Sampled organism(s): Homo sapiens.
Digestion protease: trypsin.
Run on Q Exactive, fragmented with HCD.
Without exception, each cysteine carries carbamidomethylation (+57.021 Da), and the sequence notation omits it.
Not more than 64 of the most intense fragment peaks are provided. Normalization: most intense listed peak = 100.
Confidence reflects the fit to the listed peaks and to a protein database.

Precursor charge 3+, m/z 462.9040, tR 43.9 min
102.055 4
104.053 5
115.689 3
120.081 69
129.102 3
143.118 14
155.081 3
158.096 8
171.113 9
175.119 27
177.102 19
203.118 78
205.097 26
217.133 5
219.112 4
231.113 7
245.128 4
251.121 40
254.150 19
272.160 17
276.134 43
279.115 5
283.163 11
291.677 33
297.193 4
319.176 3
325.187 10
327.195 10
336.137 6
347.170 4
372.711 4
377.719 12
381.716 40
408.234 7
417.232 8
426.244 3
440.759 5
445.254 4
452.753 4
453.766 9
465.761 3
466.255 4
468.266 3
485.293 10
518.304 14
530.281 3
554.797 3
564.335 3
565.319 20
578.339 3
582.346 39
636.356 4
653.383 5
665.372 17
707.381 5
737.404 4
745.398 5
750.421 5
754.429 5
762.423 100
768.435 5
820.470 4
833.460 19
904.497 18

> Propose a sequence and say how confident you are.
FMGFAAPFTNKR
Estimated confidence: 0.99
Next best: -

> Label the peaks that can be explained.
M immonium: 104.053
F immonium: 120.081
y1: 175.119
internal-GF-CO: 177.102
internal-GF: 205.097
internal-PF-CO: 217.133
internal-FA: 219.112
internal-PF: 245.128
a2: 251.121
internal-GFA: 276.134
b2: 279.115
b3: 336.137
internal-GFAA: 347.170
y6-H2O 2+: 372.711
y6 2+: 381.716
y7 2+: 417.232
y8 2+: 452.753
y4: 518.304
y10 2+: 554.797
y5: 665.372
y6-NH3: 745.398
y6: 762.423
y7: 833.460
y8: 904.497